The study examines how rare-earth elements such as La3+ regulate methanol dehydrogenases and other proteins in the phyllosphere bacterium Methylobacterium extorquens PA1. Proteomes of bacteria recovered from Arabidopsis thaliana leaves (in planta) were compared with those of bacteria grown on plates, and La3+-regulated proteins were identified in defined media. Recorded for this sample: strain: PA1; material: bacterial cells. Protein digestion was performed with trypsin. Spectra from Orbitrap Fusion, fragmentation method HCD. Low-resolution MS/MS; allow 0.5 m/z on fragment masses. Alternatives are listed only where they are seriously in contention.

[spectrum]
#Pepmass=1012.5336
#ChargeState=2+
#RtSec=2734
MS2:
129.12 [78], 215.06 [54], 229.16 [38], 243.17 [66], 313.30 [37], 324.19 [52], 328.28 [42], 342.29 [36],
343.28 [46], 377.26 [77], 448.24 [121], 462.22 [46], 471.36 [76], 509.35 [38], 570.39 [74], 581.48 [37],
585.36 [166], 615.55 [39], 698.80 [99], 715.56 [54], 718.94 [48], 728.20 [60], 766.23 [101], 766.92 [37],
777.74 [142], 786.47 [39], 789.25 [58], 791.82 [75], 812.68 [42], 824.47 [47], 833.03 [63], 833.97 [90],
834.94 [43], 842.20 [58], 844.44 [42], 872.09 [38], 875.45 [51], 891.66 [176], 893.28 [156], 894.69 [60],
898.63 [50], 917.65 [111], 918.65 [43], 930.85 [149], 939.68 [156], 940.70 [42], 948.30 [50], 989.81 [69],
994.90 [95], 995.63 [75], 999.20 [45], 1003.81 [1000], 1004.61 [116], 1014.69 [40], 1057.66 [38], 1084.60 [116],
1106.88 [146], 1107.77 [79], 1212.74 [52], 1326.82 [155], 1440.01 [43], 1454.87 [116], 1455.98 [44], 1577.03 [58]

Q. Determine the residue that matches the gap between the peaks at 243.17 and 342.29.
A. Difference 99.12, in line with valine (V) (residue mass 99.07).

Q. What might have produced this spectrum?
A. ELVEVKNQGESLIHATEK (99%)

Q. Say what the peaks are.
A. 1003.81 is prec-18^2, 891.66 is y16^2, 585.36 is y5, 1326.82 is b12 or y12, 777.74 is y14^2, 448.24 is y4, 1084.60 is y10, 1454.87 is y13, 129.12 is y1-18, 377.26 is y3, 471.36 is b4, 570.39 is b5, 243.17 is b2, 728.20 is y13^2, 842.20 is y15^2, 1577.03 is b14, 1212.74 is y11, 324.19 is b3-18, 898.63 is y8, 948.30 is y17^2, 1455.98 is y13+i, 1440.01 is b13, 812.68 is b7, 342.29 is b3

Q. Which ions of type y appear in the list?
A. y3, y4, y5, y8, y10, y11, y13, y14, y15, y16 and y17.

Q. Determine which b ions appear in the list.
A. b2, b3, b4, b5, b7, b13 and b14.